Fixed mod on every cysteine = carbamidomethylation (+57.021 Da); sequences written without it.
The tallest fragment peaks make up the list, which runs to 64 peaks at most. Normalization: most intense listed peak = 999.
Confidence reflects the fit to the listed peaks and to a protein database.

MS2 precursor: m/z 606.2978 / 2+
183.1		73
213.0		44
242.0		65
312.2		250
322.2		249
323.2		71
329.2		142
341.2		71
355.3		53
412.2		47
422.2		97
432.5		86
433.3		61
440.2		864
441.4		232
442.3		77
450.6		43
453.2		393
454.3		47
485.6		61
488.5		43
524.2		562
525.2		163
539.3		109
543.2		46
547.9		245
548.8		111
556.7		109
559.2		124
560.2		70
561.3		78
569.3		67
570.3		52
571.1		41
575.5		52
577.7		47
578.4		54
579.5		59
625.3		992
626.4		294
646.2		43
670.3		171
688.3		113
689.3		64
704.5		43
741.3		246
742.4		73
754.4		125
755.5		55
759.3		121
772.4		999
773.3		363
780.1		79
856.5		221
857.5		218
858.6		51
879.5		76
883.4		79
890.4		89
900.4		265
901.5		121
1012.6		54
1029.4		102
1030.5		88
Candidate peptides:
1. [Delta:H(2)C(2)]-VGEQFTAMFR, probability 0.75
Peak assignments: 322.2 y2, 453.2 y3, 524.2 y4, 625.3 y5, 772.4 y6, 900.4 y7, 1029.4 y8, 183.1 b2, 312.2 b3, 440.2 b4, 688.3 b6, 759.3 b7, 890.4 b8, 754.4 y6-H2O, 883.4 y7-NH3, 422.2 b4-H2O, 569.3 b5-H2O, 670.3 b6-H2O, 741.3 b7-H2O, 412.2 a4, 454.3 y3 isotope, 525.2 y4 isotope, 626.4 y5 isotope, 689.3 b6 isotope, 755.5 y6-H2O isotope, 773.3 y6 isotope, 901.5 y7 isotope

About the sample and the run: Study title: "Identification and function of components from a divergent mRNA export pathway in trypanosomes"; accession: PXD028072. The sample comes from Trypanosoma cruzi Dm28c. The sample: strain: Dm28c; treatment: pull-down bait TcSub2. The protease used was trypsin. The mass spectrometer was LTQ Orbitrap XL ETD. Fragment masses are of low resolution, good to about 0.5 m/z.